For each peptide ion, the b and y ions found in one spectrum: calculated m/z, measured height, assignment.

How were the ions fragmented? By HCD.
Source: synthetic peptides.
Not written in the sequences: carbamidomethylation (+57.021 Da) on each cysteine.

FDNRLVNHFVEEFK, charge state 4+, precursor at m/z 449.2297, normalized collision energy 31
[147.113, 26.6] = y1
[263.103, 6.8] = b2
[267.127, 1.7] = b4++
[294.181, 60.2] = y2
[332.839, 3.0] = b8+++
[381.861, 2.2] = b9+++
[399.705, 2.4] = y6++
[423.224, 8.8] = y3
[468.235, 14.0] = y7++
[498.754, 39.0] = b8++
[511.272, 31.6] = y12+++
[525.256, 7.0] = y8++
[533.247, 4.7] = b4
[549.614, 100.0] = y13+++
[552.266, 22.7] = y4
[572.288, 8.7] = b9++
[574.790, 3.3] = y9++
[621.823, 5.4] = b10++
[631.332, 1.9] = y10++
[646.331, 2.8] = b5
[651.335, 45.8] = y5
[686.344, 6.3] = b11++
[745.399, 2.8] = b6
[750.865, 5.1] = b12++
[798.403, 28.0] = y6
[859.442, 14.4] = b7
[935.462, 1.7] = y7
[996.501, 3.4] = b8

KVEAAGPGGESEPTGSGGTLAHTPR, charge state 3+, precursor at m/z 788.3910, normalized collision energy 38
[175.119, 34.2] = y1
[228.171, 7.9] = b2
[255.643, 7.5] = y4++
[272.172, 65.2] = y2
[373.219, 40.7] = y3
[455.249, 6.7] = y9++
[498.765, 8.1] = y10++
[499.287, 24.3] = b5
[510.278, 43.3] = y4
[527.275, 13.0] = y11++
[556.309, 25.5] = b6
[577.799, 8.3] = y12++
[581.315, 52.0] = y5
[626.326, 23.3] = y13++
[694.399, 22.4] = y6
[710.383, 6.4] = b8
[795.447, 15.3] = y7
[852.469, 23.5] = y8
[896.447, 14.7] = b10
[909.490, 49.1] = y9
[983.479, 11.2] = b11
[996.522, 32.7] = y10
[1053.544, 72.4] = y11
[1112.522, 27.8] = b12
[1154.591, 44.6] = y12
[1251.644, 100.0] = y13

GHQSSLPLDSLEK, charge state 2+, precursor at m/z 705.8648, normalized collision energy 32
[147.113, 19.9] = y1
[195.088, 100.0] = b2
[276.155, 9.1] = y2
[323.146, 30.4] = b3
[354.177, 2.7] = b7++
[389.239, 4.9] = y3
[410.178, 6.9] = b4
[476.271, 22.6] = y4
[497.210, 5.3] = b5
[511.749, 1.5] = b10++
[591.298, 9.4] = y5
[610.294, 17.6] = b6
[677.354, 6.9] = y12++
[704.383, 2.6] = y6
[801.435, 49.3] = y7
[914.519, 9.3] = y8
[935.458, 2.9] = b9
[1001.551, 8.9] = y9
[1022.490, 3.6] = b10
[1088.583, 24.5] = y10
[1216.642, 15.0] = y11

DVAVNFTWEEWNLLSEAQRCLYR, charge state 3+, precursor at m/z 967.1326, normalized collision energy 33
[175.119, 36.3] = y1
[215.103, 73.2] = b2
[286.140, 100.0] = b3
[385.208, 22.5] = b4
[646.320, 9.4] = b6
[761.893, 11.9] = y12++
[854.933, 34.0] = y13++
[919.454, 27.9] = y14++
[983.976, 38.4] = y15++
[1077.015, 54.1] = y16++
[1127.539, 80.3] = y17++
[1201.073, 36.1] = y18++
[1258.095, 76.6] = y19++
[1307.629, 19.4] = y20++
[1343.148, 14.2] = y21++

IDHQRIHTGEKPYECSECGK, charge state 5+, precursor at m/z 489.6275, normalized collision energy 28
[147.113, 21.9] = y1
[182.586, 9.1] = y3++
[204.134, 23.4] = y2
[229.118, 9.0] = b2
[290.623, 5.1] = y5++
[334.514, 4.7] = b8+++
[364.165, 100.0] = y3
[366.177, 7.4] = b3
[370.639, 7.6] = y6++
[450.744, 25.0] = b7++
[493.208, 43.2] = y4
[501.267, 6.4] = b8++
[525.939, 13.4] = b13+++
[568.953, 47.8] = b14+++
[580.240, 43.8] = y5
[594.299, 19.9] = b10++
[622.297, 28.5] = b15+++
[651.307, 24.3] = b16+++
[694.322, 18.4] = b17+++
[740.270, 19.9] = y6

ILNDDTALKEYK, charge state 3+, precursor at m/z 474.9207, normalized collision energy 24
[147.113, 2.9] = y1
[227.175, 11.7] = b2
[310.176, 10.9] = y2
[341.218, 0.4] = b3
[426.745, 3.9] = y7++
[439.219, 2.9] = y3
[484.258, 4.9] = y8++
[541.772, 8.2] = y9++
[557.293, 0.5] = b10++
[567.314, 3.0] = y4
[571.272, 0.4] = b5
[598.793, 100.0] = y10++
[655.335, 66.8] = y11++
[680.398, 3.6] = y5
[743.357, 0.5] = b7
[751.435, 3.6] = y6
[852.483, 4.4] = y7
[967.509, 4.6] = y8
[1082.536, 4.9] = y9

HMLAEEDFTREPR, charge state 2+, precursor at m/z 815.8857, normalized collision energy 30
[175.119, 7.5] = y1
[269.107, 48.3] = b2
[272.172, 100.0] = y2
[401.214, 7.4] = y3
[582.270, 5.6] = b5
[615.782, 4.3] = b10++
[681.836, 7.1] = y11++
[711.313, 5.3] = b6
[747.356, 8.3] = y12++
[805.432, 23.2] = y6
[826.340, 31.2] = b7
[1359.600, 56.5] = b11

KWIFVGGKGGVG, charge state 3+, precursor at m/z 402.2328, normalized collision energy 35
[175.108, 3.9] = y2
[214.636, 26.6] = b3++
[232.129, 0.5] = y3
[237.637, 0.6] = y6++
[266.148, 1.4] = y7++
[289.151, 3.3] = y4
[315.182, 11.8] = b2
[315.682, 1.2] = y8++
[417.246, 16.7] = y5
[428.266, 95.2] = b3
[474.267, 18.8] = y6
[515.795, 1.3] = b10++
[531.289, 100.0] = y7
[575.334, 74.0] = b4
[630.357, 6.9] = y8
[674.402, 3.6] = b5
[788.445, 0.7] = b7

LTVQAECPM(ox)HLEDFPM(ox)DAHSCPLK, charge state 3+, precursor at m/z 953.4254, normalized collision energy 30
[147.113, 28.6] = y1
[215.139, 100.0] = b2
[357.250, 46.5] = y3
[442.266, 14.6] = b4
[517.280, 27.2] = y4
[586.265, 59.3] = y10++
[604.312, 35.7] = y5
[659.800, 14.5] = y11++
[741.371, 22.4] = y6
[812.408, 43.8] = y7
[927.435, 26.8] = y8
[1028.950, 22.5] = y17++
[1108.965, 22.4] = y18++
[1171.498, 45.8] = b20++
[1171.523, 45.8] = y10
[1318.592, 15.9] = y11
[1433.619, 13.7] = y12